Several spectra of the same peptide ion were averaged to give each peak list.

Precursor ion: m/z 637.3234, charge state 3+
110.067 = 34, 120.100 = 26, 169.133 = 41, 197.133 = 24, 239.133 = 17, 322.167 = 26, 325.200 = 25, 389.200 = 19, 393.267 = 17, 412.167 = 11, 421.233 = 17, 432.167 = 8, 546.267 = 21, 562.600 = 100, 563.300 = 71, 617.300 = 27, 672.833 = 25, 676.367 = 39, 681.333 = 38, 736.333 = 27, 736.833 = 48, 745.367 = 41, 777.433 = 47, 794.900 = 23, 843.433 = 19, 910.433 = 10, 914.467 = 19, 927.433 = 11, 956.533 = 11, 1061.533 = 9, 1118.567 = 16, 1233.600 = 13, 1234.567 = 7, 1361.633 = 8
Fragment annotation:
197.13 a(2)
322.17 b(3)
389.20 y(6)^2+
421.23 b(4)
546.27 y(4)-NH3
563.30 y(4)
617.30 y(10)^2+
672.83 y(11)-NH3^2+
676.37 y(5)
681.33 y(11)^2+
736.33 y(12)-H2O^2+
736.83 y(12)-NH3^2+
745.37 y(12)^2+
777.43 y(6)
794.90 y(13)^2+
843.43 y(14)^2+
914.47 y(7)
1061.53 y(8)
1118.57 y(9)
1233.60 y(10)
1234.57 b(11)
1361.63 y(11)
Rank 1: Q[-17.0265]LPVQQDGFHTLPYQR
Confidence in the match: almost certain
Next best: n/a
Chemical formula: C87H128N24O25; Explained intensity: 65%; Protein match: Disks large-associated protein 3 (Dlgap3, P97838); Position in protein: 129-144; Order not shown by the fragments: Q1-L2, P13-R16

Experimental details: The sample under study is from Rattus norvegicus. Fragmentation used: CID.